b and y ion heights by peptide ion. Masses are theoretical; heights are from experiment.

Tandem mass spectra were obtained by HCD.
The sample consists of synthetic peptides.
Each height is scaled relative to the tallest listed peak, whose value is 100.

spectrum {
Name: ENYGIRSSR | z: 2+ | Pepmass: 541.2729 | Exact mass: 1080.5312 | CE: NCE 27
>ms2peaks
175.119 -> 19 y_1
244.093 -> 17 b_2
262.151 -> 4 y_2
338.198 -> 4 y_6++
349.183 -> 12 y_3
407.156 -> 2 b_3
419.730 -> 10 y_7++
464.178 -> 2 b_4
476.752 -> 100 y_8++
675.390 -> 3 y_6
733.363 -> 5 b_6
838.453 -> 2 y_7
907.427 -> 11 b_8
}

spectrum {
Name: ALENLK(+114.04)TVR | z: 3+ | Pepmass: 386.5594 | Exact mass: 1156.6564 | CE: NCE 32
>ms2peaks
175.119 -> 30 y_1
185.128 -> 22 b_2
274.187 -> 18 y_2
309.190 -> 3 y_4++
365.732 -> 10 y_5++
375.235 -> 100 y_3
541.298 -> 4 b_5
617.373 -> 44 y_4
730.457 -> 26 y_5
844.500 -> 21 y_6
973.543 -> 6 y_7
}

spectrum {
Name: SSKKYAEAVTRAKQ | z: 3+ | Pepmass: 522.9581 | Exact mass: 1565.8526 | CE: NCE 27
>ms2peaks
147.076 -> 67 y_1
175.071 -> 10 b_2
216.134 -> 6 b_4++
275.171 -> 4 y_2
302.182 -> 5 y_5++
303.166 -> 7 b_3
333.184 -> 2 b_6++
346.208 -> 2 y_3
351.716 -> 11 y_6++
387.235 -> 27 y_7++
397.706 -> 9 b_7++
431.261 -> 10 b_4
433.224 -> 19 b_8++
451.756 -> 8 y_8++
482.759 -> 15 b_9++
487.275 -> 13 y_9++
502.310 -> 8 y_4
533.282 -> 2 b_10++
568.807 -> 41 y_10++
594.325 -> 6 b_5
603.357 -> 54 y_5
611.333 -> 6 b_11++
632.854 -> 59 y_11++
646.852 -> 8 b_12++
665.362 -> 6 b_6
696.902 -> 21 y_12++
702.426 -> 25 y_6
710.899 -> 100 b_13++
740.418 -> 2 y_13++
773.463 -> 18 y_7
794.404 -> 12 b_7
865.441 -> 9 b_8
902.505 -> 4 y_8
964.510 -> 2 b_9
973.543 -> 2 y_9
}

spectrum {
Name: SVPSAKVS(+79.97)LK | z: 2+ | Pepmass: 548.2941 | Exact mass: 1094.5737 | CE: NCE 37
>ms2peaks
147.113 -> 100 y_1
187.108 -> 83 b_2
260.197 -> 19 y_2
427.195 -> 18 y_3
455.244 -> 88 y_8++
526.264 -> 9 y_4
570.325 -> 9 b_6
654.359 -> 9 y_5
725.396 -> 41 y_6
909.481 -> 64 y_8
}

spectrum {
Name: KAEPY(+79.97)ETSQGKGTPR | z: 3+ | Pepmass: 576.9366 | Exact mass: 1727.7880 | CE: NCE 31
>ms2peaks
175.119 -> 1 y_1
200.139 -> 7 b_2
272.172 -> 8 y_2
279.672 -> 2 y_5++
308.182 -> 5 y_6++
329.182 -> 19 b_3
372.212 -> 3 y_7++
373.219 -> 3 y_3
415.728 -> 6 y_8++
430.241 -> 22 y_4
450.181 -> 2 b_7++
466.251 -> 6 y_9++
530.773 -> 2 y_10++
558.336 -> 4 y_5
615.357 -> 24 y_6
652.288 -> 4 y_11++
669.264 -> 2 b_5
678.795 -> 4 b_12++
700.814 -> 100 y_12++
743.416 -> 6 y_7
765.335 -> 5 y_13++
798.307 -> 6 b_6
800.854 -> 13 y_14++
830.448 -> 5 y_8
899.355 -> 4 b_7
931.496 -> 4 y_9
986.387 -> 3 b_8
1060.538 -> 3 y_10
1114.445 -> 2 b_9
1171.467 -> 2 b_10
1400.621 -> 1 y_12
}

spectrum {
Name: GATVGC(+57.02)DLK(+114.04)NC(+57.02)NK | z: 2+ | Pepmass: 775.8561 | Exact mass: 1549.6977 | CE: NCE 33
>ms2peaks
129.066 -> 3 b_2
147.113 -> 6 y_1
230.114 -> 55 b_3
261.156 -> 13 y_2
329.182 -> 4 b_4
421.186 -> 16 y_3
535.229 -> 45 y_4
611.769 -> 13 y_9++
661.303 -> 6 y_10++
777.367 -> 36 y_5
890.451 -> 22 y_6
1005.478 -> 28 y_7
1016.483 -> 7 b_9
1165.509 -> 31 y_8
1222.530 -> 100 y_9
1321.599 -> 13 y_10
}

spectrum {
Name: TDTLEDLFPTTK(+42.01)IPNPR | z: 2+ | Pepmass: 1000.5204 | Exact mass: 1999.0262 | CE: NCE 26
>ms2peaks
217.082 -> 1 b_2
272.172 -> 4 y_2
318.130 -> 5 b_3
431.214 -> 3 b_4
483.267 -> 25 y_4
533.306 -> 1 y_9++
560.256 -> 4 b_5
596.352 -> 7 y_5
606.840 -> 2 y_10++
675.283 -> 9 b_6
766.457 -> 3 y_6
788.367 -> 11 b_7
867.505 -> 3 y_7
935.436 -> 11 b_8
968.552 -> 3 y_8
1065.605 -> 100 y_9
1212.674 -> 27 y_10
1325.758 -> 5 y_11
1440.785 -> 6 y_12
1569.827 -> 3 y_13
}

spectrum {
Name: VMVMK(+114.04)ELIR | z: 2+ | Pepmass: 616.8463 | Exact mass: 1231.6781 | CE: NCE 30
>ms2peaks
175.119 -> 26 y_1
231.116 -> 76 b_2
288.203 -> 15 y_2
330.185 -> 22 b_3
386.737 -> 4 y_5++
401.287 -> 9 y_3
452.258 -> 23 y_6++
501.792 -> 30 y_7++
530.330 -> 22 y_4
567.312 -> 10 y_8++
772.468 -> 46 y_5
903.508 -> 75 y_6
1002.576 -> 100 y_7
1133.617 -> 9 y_8
}